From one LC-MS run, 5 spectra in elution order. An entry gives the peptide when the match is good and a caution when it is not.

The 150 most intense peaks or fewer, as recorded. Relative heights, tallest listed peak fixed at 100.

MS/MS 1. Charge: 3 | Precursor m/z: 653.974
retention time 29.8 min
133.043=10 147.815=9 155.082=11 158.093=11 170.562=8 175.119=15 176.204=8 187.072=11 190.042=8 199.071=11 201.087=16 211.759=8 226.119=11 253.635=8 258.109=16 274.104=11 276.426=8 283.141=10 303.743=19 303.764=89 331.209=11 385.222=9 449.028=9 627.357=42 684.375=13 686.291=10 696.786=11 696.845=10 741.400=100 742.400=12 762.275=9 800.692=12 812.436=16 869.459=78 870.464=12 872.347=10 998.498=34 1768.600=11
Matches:
#1 QAASC[Carbamidomethyl]VSEGAEGAGGPQAGVR with an M+1 precursor [0.90]
Elemental formula: C77H127N27O31S
Interpreted peaks: y8 741.400 | y10 869.459 | y6 627.357 | y11 998.498 | internal EGA 258.109 | internal AE 201.087 | y9 812.436 | y1 175.119 | y7 684.375 | y8 iso1 742.400 | y10 iso1 870.464 | internal EG 187.072 | y1-NH3 158.093 | y3 331.209 | internal GP 155.082 | internal PQ 226.119 | internal SEG 274.104 | b7-H2O 686.291 | Imm-C(cam) 133.043 | internal GPQ 283.141 | b9-H2O 872.347 | y4-NH3 385.222

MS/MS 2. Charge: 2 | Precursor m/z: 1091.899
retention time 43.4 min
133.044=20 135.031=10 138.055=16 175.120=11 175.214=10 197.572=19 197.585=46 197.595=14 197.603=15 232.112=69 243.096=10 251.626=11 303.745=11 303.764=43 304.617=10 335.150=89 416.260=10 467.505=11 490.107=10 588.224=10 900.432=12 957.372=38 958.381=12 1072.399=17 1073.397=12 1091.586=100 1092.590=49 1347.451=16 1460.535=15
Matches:
#1 C[Carbamidomethyl]VNGMC[Carbamidomethyl]IC[Carbamidomethyl]DDGYTGEDC[Carbamidomethyl]R with an M+1 precursor [0.85]
Elemental formula: C82H128N26O34S5
Interpreted peaks: y2 335.150 | a2 232.112 | y8 957.372 | a1 133.044 | y9 1072.399 | y11 1347.451 | y12 1460.535 | y9 iso1 1073.397 | y8 iso1 958.381 | y1 175.120

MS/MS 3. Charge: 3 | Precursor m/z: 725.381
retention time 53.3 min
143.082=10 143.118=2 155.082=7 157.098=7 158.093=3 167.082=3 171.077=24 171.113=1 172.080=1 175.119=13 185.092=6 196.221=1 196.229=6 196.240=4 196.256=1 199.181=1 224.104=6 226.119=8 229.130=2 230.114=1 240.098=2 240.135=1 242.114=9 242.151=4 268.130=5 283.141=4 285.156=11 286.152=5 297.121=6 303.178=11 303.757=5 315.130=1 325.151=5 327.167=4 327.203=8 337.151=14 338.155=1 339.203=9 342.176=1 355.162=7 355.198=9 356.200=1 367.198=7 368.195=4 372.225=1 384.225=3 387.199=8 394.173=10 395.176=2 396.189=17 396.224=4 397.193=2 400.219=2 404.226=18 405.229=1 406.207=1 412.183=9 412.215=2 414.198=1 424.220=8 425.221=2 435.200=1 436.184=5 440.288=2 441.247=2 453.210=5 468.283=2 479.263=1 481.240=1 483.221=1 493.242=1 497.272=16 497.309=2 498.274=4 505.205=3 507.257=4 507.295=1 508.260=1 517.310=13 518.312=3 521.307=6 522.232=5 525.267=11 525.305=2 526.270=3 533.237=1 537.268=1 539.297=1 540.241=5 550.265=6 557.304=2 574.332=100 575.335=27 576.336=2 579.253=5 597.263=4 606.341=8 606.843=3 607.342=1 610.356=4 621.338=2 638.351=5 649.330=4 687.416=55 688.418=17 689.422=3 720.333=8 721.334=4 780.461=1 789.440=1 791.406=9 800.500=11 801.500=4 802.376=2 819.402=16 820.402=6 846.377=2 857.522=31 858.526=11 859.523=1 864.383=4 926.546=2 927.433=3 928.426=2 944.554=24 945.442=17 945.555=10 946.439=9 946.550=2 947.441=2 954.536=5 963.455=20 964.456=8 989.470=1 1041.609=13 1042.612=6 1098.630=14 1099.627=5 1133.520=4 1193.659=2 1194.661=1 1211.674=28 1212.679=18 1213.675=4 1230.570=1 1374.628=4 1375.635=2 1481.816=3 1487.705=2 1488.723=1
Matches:
#1 GSP[Oxidation]GPQGPP[Oxidation]GVP[Oxidation]GPSGLIGITGAR [0.70]
Interpreted peaks: y6 574.332 | y7 687.416 | y9 857.522 | y13 1211.674 | y6 iso1 575.335 | y10 944.554 | internal P[Oxidation]G 171.077 | b11 963.455 | y4 404.226 | y13 iso1 1212.679 | internal P[Oxidation]GPQ 396.189 | y7 iso1 688.418 | b11-H2O 945.442 | y12 1098.630 | y5 517.310 | y11 1041.609 | y1 175.119 | y3 303.178 | internal P[Oxidation]GPSGL 525.267 | y9 iso1 858.526 | y8 800.500 | b5-H2O 394.173 | internal P[Oxidation]G-CO 143.082 | y10 iso1 945.555 | internal GPS 242.114 | internal PSGL 355.198 | b5 412.183 | b11-H2O iso1 946.439 | internal PQ 226.119 | y4-NH3 387.199 | b11 iso1 964.456 | y13++ 606.341 | internal PP[Oxidation]GV 367.198 | internal GV 157.098 | internal SP[Oxidation]GP 355.162 | internal GP 155.082 | b4-H2O 297.121 | y11 iso1 1042.612 | internal GPS-H2O 224.104 | y11++ 521.307 | internal P[Oxidation]GPQGP 550.265 | internal PS 185.092 | y12 iso1 1099.627 | b6 540.241 | y3-NH3 286.152 | internal P[Oxidation]GP 268.130 | b7-H2O 579.253 | internal P[Oxidation]GPQG 453.210 | internal GPP[Oxidation]G 325.151 | b6-H2O 522.232 | internal GPQ 283.141 | b10 864.383 | y13 iso2 1213.675 | internal GVP[Oxidation]G 327.167 | b16 1374.628 | b7 597.263 | y8 iso1 801.500 | b13 1133.520 | y1-NH3 158.093 | internal P[Oxidation]GPSGL iso1 526.270 | y13++ iso1 606.843 | y5 iso1 518.312 | y7 iso2 689.422 | internal PS-H2O 167.082 | y10 iso2 946.550 | y6-NH3 557.304 | internal P[Oxidation]GPQ iso1 397.193 | y13-H2O 1193.659 | internal PSGLIG 525.305 | b3-H2O 240.098 | b5-H2O iso1 395.176 | b11-H2O iso2 947.441 | y10-H2O 926.546 | internal PSGLI 468.283 | b17 1487.705 | b16 iso1 1375.635 | y6 iso2 576.336 | y2-NH3 229.130 | internal GL-CO 143.118 | b10-H2O 846.377 | y17++ 789.440 | internal PP[Oxidation]GVP[Oxidation]G 537.268 | internal P[Oxidation]G iso1 172.080 | y9 iso2 859.523 | b4 315.130 | y13++ iso2 607.342 | internal GL 171.113 | a3 230.114 | y13-H2O iso1 1194.661 | b14 1230.570 | y4 iso1 405.229 | internal PQGPP[Oxidation] 493.242 | internal PSGL iso1 356.200

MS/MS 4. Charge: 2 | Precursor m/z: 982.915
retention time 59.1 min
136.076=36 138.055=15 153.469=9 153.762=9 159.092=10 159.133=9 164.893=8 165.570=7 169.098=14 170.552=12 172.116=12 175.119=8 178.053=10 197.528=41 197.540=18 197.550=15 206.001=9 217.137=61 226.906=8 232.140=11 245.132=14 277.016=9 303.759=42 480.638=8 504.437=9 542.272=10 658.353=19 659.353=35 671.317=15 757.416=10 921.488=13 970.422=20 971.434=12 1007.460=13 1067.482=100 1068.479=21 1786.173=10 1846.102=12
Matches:
#1 MLYDMENPPSDEYFGR with an M+1 precursor [0.85]
#2 MLYDMEN[Deamidated]PPSDEYFGR [0.05]
Either deamidation, or the instrument picked a heavier isotope.
Elemental formula: C86H122N20O29S2
Interpreted peaks, assuming the first: y9 1067.482 | a2 217.137 | Imm-Y 136.076 | y9 iso1 1068.479 | y8 970.422 | y5 671.317 | b2 245.132 | y2 232.140 | y4 542.272 | y1 175.119

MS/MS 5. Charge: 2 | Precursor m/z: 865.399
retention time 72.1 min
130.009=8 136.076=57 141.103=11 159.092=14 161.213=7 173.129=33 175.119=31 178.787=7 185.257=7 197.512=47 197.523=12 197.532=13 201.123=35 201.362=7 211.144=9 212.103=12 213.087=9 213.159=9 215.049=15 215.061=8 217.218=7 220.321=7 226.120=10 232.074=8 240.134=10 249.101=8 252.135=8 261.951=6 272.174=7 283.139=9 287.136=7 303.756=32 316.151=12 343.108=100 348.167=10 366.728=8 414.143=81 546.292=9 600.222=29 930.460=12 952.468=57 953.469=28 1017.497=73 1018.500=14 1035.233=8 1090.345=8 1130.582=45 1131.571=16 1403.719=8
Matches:
#1 C[Pyro-carbamidomethyl]AQAWLSNQAAELER [0.75]
Interpreted peaks: b3 343.108 | b4 414.143 | y9 1017.497 | y10 1130.582 | internal LS 201.123 | internal LS-CO 173.129 | y1 175.119 | b5 600.222 | b2 215.049 | Imm-W 159.092 | y9 iso1 1018.500 | y8 930.460 | y4 546.292 | y2-NH3 287.136

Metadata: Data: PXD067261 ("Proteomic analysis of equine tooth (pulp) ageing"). Organism of origin: Equus caballus. Enzymatic digestion was performed using trypsin. These spectra were measured on Q Exactive HF.